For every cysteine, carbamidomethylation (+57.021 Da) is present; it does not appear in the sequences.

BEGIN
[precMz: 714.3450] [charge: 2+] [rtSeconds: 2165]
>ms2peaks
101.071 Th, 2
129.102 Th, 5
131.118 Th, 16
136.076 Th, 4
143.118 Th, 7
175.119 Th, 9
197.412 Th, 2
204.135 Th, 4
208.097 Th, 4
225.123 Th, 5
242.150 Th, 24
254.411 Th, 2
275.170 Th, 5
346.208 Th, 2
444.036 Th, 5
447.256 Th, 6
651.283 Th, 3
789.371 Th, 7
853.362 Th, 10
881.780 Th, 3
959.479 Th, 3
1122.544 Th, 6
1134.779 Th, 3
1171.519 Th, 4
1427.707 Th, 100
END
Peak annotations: 204.135 is y2, 275.170 is y3, 346.208 is y4, 447.256 is y5, 242.150 is b2, 129.102 is y1-H2O, 789.371 is y9-CH4SO, 959.479 is y11-CH4SO, 1122.544 is y12-CH4SO, 225.123 is b2-NH3, 101.071 is imm(Q), 136.076 is imm(Y)
Matches:
* LQYGIGM(ox)SDTAAGK (prob. 0.90)
Formula: C60H98N16O22S
Share of listed intensity explained: 30%
Backbone bonds with an ion: 5 of 13
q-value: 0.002
Order not shown by the fragments: L1-Q2, Y3-D9, G13-K14

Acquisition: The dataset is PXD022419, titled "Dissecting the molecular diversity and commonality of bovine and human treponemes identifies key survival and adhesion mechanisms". Sample conditions: material: cell pellet. Proteolytic enzyme: trypsin. Recorded on Q Exactive.